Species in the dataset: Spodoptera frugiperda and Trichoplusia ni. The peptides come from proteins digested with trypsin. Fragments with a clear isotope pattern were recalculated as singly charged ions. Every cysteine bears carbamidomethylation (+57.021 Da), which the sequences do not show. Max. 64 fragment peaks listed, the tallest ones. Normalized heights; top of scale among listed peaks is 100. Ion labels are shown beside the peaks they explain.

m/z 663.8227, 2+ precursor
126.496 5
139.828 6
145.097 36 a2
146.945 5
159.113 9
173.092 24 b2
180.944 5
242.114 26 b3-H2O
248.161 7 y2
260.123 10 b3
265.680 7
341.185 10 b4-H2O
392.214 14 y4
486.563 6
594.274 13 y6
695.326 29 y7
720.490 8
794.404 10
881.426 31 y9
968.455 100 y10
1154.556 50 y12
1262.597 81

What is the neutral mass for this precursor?
The m/z less the proton mass (1.00728), all multiplied by 2, is 1325.631 Da.

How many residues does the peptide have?
14 residues long.

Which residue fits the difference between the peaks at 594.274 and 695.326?
A gap of 101.052 fits threonine (T), residue mass 101.048.

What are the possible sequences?
TASVSSVTSDGSTK (confidence 0.99)

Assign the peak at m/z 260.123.
m/z 260.123 corresponds to b3, i.e. the first 3 residues (TAS), charge 1+.